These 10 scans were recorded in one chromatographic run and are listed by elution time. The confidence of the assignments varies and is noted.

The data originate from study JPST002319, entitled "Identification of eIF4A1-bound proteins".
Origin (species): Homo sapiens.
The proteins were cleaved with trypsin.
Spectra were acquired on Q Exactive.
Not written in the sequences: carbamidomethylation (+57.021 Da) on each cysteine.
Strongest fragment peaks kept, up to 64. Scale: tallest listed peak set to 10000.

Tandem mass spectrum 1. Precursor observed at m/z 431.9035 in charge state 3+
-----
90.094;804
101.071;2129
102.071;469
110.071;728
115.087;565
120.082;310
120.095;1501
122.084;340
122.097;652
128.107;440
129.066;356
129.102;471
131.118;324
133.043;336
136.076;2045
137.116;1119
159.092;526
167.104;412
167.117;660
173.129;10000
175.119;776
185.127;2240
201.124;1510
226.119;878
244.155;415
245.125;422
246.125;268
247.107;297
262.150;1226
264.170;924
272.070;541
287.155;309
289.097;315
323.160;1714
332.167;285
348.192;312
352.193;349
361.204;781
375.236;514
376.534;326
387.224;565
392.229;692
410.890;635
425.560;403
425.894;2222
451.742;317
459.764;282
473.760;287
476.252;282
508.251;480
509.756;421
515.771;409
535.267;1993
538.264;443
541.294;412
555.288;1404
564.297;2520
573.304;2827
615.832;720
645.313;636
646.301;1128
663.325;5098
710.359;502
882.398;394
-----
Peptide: R[+10.0083]PQYR[+10.0083]PQYR[+10.0083]
Assignment confidence: 99%
Explained intensity: 33%; Protein: Y-box-binding protein 3 (YBX3, P16989)
Peak assignments: 101.071 is immonium Q, 136.076 is immonium Y, 167.117 is y1-H2O, 185.127 is y1, 264.170 is b2, 287.155 is y4²⁺, 348.192 is y2, 361.204 is b5²⁺, 376.534 is y8³⁺, 392.229 is b3, 425.894 is parent-H2O³⁺, 451.742 is y6²⁺, 473.760 is b7²⁺, 476.252 is y3, 515.771 is y7²⁺, 538.264 is b4-NH3, 555.288 is b4, 564.297 is y8²⁺, 573.304 is y4

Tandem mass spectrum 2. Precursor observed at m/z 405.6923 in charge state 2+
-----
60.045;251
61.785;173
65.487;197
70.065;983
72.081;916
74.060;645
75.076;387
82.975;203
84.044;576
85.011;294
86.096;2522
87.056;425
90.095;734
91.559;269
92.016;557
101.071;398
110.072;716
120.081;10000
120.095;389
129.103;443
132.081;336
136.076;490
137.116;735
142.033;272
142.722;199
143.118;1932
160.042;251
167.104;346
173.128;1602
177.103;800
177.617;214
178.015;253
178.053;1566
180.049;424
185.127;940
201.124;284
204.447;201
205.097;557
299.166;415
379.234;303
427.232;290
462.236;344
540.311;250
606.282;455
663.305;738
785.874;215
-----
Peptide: FGGSYGGR[+10.0083]
Assignment confidence: 70%
Peak assignments: 60.045 is immonium S, 120.081 is immonium F, 136.076 is immonium Y, 177.103 is a2, 185.127 is y1, 205.097 is b2, 299.166 is y3, 462.236 is y4, 606.282 is y6, 663.305 is y7

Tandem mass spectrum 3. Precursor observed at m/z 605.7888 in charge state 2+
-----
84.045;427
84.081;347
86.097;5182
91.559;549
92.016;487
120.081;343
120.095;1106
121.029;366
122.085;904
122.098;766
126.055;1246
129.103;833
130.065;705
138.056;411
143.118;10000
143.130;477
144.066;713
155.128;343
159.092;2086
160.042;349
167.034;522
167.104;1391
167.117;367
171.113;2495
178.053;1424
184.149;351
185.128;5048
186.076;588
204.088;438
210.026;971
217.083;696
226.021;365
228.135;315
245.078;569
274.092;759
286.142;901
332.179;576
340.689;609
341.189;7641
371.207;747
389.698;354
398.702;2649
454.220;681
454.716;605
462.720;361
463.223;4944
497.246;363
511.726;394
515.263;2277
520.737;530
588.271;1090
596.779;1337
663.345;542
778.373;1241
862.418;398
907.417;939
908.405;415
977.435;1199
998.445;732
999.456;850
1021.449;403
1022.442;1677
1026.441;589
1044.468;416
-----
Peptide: GLDEDR[+10.0083]GSWR[+10.0083]
Assignment confidence: 99%
Explained intensity: 63%; Protein: Eukaryotic translation initiation factor 3 subunit A (EIF3A, Q14152)
Peak assignments: 84.045 is immonium E-H2O, 86.097 is immonium L/I, 143.118 is a2, 159.092 is immonium W, 167.117 is y1-H2O, 171.113 is b2, 185.128 is y1, 217.083 is int(DE-CO), 245.078 is int(DE), 286.142 is b3, 341.189 is y5²⁺, 371.207 is y2, 389.698 is y6-H2O²⁺, 398.702 is y6²⁺, 454.220 is y7-H2O²⁺, 463.223 is y7²⁺, 497.246 is y4-H2O, 511.726 is y8-H2O²⁺, 515.263 is y4, 520.737 is y8²⁺, 596.779 is parent-H2O²⁺

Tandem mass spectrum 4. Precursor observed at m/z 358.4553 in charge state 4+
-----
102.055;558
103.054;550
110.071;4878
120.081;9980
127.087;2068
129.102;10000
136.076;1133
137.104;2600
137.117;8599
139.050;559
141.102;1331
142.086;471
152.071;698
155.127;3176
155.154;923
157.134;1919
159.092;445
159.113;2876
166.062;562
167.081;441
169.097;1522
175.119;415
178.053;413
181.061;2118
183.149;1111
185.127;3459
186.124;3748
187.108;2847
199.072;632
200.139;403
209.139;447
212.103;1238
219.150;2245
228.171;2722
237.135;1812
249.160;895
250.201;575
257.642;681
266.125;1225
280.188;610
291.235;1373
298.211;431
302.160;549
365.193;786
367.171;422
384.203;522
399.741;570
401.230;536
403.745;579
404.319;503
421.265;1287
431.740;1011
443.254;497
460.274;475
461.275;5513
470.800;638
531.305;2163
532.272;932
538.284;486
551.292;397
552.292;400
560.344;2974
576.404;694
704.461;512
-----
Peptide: EDVFVHQTAIK[+8.0142]K[+8.0142]
Assignment confidence: 85%
Explained intensity: 32%
Peak assignments: 102.055 is a1, 110.071 is immonium H, 120.081 is immonium F, 137.117 is y1-H2O, 155.127 is y1, 280.188 is y5-NH3²⁺, 291.235 is y2, 365.193 is int(VHQ), 367.171 is int(HQT), 384.203 is int(FVH), 404.319 is y3, 421.265 is y7²⁺, 470.800 is y8²⁺, 576.404 is y5, 704.461 is y6

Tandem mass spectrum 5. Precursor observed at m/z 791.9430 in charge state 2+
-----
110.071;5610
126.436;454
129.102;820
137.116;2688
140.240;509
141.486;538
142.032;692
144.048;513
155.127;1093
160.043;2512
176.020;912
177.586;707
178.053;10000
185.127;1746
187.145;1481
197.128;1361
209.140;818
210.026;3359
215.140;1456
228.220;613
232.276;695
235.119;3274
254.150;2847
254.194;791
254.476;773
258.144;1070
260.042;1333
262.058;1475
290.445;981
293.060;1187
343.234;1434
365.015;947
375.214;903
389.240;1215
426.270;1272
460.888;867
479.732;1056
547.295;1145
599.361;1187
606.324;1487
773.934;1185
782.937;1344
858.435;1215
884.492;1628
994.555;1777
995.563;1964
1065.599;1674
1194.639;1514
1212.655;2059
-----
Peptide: LTGVFAPR[+10.0083]PSTGPHK[+8.0142]
Assignment confidence: 85%
Explained intensity: 39%
Peak assignments: 110.071 is immonium H, 137.116 is y1-H2O, 155.127 is y1, 187.145 is a2, 197.128 is b2-H2O, 215.140 is b2, 254.150 is b3-H2O, 258.144 is int(TGV), 389.240 is y3, 606.324 is int(PR[+10.0083]PSTG), 782.937 is parent-H2O²⁺, 994.555 is y9, 995.563 is y9 isotope, 1065.599 is y10, 1194.639 is b12, 1212.655 is y11

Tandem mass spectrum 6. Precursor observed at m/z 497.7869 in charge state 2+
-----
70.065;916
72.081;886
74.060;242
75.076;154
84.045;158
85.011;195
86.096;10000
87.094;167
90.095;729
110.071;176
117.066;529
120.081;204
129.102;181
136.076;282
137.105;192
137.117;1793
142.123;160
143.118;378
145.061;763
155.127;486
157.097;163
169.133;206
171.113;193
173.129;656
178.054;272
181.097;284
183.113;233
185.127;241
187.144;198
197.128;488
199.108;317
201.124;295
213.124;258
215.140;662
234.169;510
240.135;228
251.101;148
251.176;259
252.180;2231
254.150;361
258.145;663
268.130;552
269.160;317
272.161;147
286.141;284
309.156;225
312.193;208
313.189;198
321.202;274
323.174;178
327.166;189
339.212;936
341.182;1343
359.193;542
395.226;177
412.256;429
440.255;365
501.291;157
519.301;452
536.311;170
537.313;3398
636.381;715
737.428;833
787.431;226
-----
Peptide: SGLTVPTSPK[+8.0142]
Assignment confidence: 99%
Explained intensity: 84%; Protein: Programmed cell death protein 4 (PDCD4, Q53EL6)
Peak assignments: 70.065 is immonium P, 72.081 is immonium V, 74.060 is immonium T, 86.096 is immonium L/I, 117.066 is a2, 137.117 is y1-H2O, 143.118 is int(GL-CO), 145.061 is b2, 155.127 is y1, 169.133 is int(VP-CO), 171.113 is int(GL), 173.129 is int(TV-CO), 181.097 is int(PT-H2O), 183.113 is int(TV-H2O), 187.144 is int(LT-CO), 197.128 is int(VP), 199.108 is int(PT), 201.124 is int(TV), 215.140 is int(LT), 234.169 is y2-H2O, 240.135 is b3-H2O, 252.180 is y2, 254.150 is int(GLT-H2O), 258.145 is b3, 268.130 is int(PTS-H2O), 269.160 is y5²⁺, 272.161 is int(GLT), 286.141 is int(PTS), 321.202 is y3-H2O, 339.212 is y3, 341.182 is b4-H2O, 359.193 is b4, 519.301 is y5-H2O, 537.313 is y5, 636.381 is y6, 737.428 is y7

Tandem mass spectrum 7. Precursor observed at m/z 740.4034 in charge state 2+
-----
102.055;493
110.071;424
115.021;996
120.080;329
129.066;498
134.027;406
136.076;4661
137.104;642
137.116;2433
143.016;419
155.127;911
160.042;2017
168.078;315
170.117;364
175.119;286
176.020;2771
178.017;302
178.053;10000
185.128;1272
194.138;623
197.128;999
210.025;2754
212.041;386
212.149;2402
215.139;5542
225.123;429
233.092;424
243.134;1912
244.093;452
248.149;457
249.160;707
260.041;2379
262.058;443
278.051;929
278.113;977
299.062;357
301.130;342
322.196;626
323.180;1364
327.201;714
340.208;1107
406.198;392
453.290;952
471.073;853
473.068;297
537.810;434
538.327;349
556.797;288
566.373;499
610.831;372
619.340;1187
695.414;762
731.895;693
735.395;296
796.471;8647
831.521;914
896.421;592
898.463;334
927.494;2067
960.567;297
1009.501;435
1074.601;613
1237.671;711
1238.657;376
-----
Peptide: EIYNEK[+8.0142]ELLQGK[+8.0142]
Assignment confidence: 99%
Explained intensity: 40%; Protein: Eukaryotic translation initiation factor 3 subunit E (EIF3E, P60228)
Peak assignments: 102.055 is a1, 136.076 is immonium Y, 137.116 is y1-H2O, 155.127 is y1, 194.138 is y2-H2O, 212.149 is y2, 215.139 is a2, 225.123 is b2-H2O, 243.134 is b2, 322.196 is y3-H2O, 323.180 is y3-NH3, 340.208 is y3, 406.198 is b3, 453.290 is y4, 537.810 is y9²⁺, 566.373 is y5, 610.831 is y10-NH3²⁺, 619.340 is y10²⁺, 695.414 is y6, 731.895 is parent-NH3²⁺, 831.521 is y7, 896.421 is b7-H2O, 960.567 is y8, 1009.501 is b8-H2O, 1074.601 is y9, 1237.671 is y10

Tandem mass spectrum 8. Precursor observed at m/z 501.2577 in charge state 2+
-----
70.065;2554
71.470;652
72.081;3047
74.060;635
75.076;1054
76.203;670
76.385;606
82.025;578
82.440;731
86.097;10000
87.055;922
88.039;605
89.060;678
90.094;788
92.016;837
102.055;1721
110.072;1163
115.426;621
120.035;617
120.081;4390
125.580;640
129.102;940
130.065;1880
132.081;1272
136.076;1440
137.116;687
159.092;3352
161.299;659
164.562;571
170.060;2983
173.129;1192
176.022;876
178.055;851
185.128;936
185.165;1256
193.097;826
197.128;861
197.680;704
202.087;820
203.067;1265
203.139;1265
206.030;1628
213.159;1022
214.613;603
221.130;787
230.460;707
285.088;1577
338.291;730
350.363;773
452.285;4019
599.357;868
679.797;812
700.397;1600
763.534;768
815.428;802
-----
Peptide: WDTFPLGR[+10.0083]
Assignment confidence: 90%
Explained intensity: 40%; Protein: Ribosomal biogenesis protein LAS1L (LAS1L, Q9Y4W2)
Peak assignments: 70.065 is immonium P, 74.060 is immonium T, 86.097 is immonium L/I, 88.039 is immonium D, 120.081 is immonium F, 159.092 is immonium W, 185.128 is y1, 452.285 is y4, 599.357 is y5, 700.397 is y6, 815.428 is y7

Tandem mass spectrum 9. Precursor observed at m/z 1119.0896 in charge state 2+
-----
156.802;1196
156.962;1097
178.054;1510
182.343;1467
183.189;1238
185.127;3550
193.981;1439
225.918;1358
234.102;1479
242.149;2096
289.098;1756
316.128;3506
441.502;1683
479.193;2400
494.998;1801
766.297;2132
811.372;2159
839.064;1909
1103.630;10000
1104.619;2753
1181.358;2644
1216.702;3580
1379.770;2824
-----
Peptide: VAASCGAIQYIPTELDQVR[+10.0083]K[+8.0142]
Assignment confidence: 60%
Peak assignments: 242.149 is b3, 289.098 is int(CGA), 1103.630 is y9, 1216.702 is y10, 1379.770 is y11

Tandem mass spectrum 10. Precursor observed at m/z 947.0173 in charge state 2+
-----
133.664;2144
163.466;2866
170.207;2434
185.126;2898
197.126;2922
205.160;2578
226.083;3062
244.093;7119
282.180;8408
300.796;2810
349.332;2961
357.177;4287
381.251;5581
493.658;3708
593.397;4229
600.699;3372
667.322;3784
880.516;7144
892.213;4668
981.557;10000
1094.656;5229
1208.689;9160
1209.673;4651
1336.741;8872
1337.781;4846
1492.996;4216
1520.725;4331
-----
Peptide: TVNELQNLTSAEVIVPR[+10.0083]
Assignment confidence: 99%
Explained intensity: 59%; Protein: Insulin-like growth factor 2 mRNA-binding protein 2 (IGF2BP2, Q9Y6M1)
Peak assignments: 185.126 is y1, 226.083 is int(NE-H2O), 244.093 is int(NE), 282.180 is y2, 357.177 is int(NEL), 381.251 is y3, 593.397 is y5, 880.516 is y8, 981.557 is y9, 1094.656 is y10, 1208.689 is y11, 1336.741 is y12